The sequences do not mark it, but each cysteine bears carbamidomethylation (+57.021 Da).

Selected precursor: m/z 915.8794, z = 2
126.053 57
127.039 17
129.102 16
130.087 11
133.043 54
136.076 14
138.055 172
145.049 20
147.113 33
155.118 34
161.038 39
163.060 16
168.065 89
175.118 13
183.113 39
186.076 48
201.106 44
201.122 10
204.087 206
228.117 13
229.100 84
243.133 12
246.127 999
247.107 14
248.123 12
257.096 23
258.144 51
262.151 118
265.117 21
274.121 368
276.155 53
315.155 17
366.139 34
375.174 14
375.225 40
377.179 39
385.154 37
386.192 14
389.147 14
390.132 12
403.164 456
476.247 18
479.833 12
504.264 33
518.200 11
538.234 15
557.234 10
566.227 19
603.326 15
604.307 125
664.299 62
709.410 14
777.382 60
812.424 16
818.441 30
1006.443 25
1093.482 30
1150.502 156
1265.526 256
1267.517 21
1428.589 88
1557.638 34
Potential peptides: {"CIEYN(deam)GSNDLCEVEK": "99%"}
PTMs: deamidation on N5; Chemical formula: C74H115N19O31S2; Monoisotopic mass: 1829.7448 Da; Precursor mass error: -0.3 ppm; Intensity explained: 67%; Bond coverage: 12 of 14; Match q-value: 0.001; Species: Plasmodium falciparum; Neutral mass: 1829.744 Da
Fragment assignments: 129.102 (y(1)-H2O), 130.087 (y(1)-NH3), 133.043 (a(1)), 136.076 (immonium Y), 147.113 (y(1)), 243.133 (int. IE), 246.127 (a(2)), 258.144 (y(2)-H2O), 274.121 (b(2)), 276.155 (y(2)), 375.174 (a(3)), 375.225 (y(3)), 385.154 (b(3)-H2O), 389.147 (int. DLC), 403.164 (b(3)), 504.264 (y(4)), 538.234 (y(9)-H2O++), 566.227 (b(4)), 664.299 (y(5)), 777.382 (y(6)), 1006.443 (y(8)), 1093.482 (y(9)), 1150.502 (y(10)), 1265.526 (y(11)), 1428.589 (y(12)), 1557.638 (y(13))

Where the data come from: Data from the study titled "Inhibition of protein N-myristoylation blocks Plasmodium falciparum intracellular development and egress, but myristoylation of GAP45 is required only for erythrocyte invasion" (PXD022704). The material is from Plasmodium falciparum 3D7. Recorded for this sample: strain: 3D7; material: schizont-stage parasites (saponin-lysed infected erythrocytes); treatment: vehicle (DMSO); time: 11 hours labelling, 34 to 45 hours post-invasion; medium: RPMI 1640 with Albumax II; extract: YnMyr-labelled proteins, neutravidin enriched. Proteolytic enzyme: trypsin. Instrument | Q Exactive.